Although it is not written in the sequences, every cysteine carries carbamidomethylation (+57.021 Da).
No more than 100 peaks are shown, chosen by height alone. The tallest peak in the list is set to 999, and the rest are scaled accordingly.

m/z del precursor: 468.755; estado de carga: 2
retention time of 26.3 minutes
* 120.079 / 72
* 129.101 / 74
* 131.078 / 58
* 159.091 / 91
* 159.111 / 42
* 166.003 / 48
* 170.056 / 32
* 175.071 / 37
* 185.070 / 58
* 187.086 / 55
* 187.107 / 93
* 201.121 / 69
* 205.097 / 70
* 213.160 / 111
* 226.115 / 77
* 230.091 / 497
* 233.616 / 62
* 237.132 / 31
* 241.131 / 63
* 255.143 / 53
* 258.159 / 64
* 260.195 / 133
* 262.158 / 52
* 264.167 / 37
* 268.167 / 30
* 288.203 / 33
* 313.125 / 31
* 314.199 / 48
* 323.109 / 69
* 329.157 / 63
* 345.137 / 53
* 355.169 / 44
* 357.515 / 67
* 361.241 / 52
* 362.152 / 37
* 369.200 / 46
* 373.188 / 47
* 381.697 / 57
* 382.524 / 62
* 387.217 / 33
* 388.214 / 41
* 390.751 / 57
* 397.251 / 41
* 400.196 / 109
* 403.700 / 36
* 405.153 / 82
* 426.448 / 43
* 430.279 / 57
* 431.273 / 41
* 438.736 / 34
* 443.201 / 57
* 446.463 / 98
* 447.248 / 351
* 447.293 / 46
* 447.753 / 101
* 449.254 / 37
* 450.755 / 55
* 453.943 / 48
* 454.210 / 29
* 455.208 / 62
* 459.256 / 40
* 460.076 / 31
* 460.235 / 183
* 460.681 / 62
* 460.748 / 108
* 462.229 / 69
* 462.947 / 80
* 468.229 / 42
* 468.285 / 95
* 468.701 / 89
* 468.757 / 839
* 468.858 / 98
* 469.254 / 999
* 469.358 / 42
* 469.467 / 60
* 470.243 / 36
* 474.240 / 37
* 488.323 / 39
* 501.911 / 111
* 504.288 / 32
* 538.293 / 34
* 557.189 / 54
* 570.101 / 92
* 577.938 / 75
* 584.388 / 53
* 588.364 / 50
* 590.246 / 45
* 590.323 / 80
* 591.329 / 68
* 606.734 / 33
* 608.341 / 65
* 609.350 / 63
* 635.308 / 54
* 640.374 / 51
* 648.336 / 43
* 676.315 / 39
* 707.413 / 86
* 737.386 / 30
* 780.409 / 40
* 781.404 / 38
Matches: {"(+43.01)-WVNPHKL": 0.90}
Chemical formula: C44H65N13O10
Share of listed intensity explained: 15%
Measured neutral mass: 935.495 Da
Order not shown by the fragments: K6-L7
Annotation: 230.091 b1, 460.235 precursor-NH3++, 260.195 y2, 159.091 imm(W), 707.413 y6, 608.341 y5, 329.157 b2, 443.201 b3, 397.251 y3

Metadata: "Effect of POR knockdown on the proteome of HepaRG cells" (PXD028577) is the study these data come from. Species of origin: Homo sapiens. Sample details: strain: HepaRG; material: differentiated HepaRG cells. Digestion was done with trypsin. Mass spectrometer used: 6550 iFunnel Q-TOF LC/MS.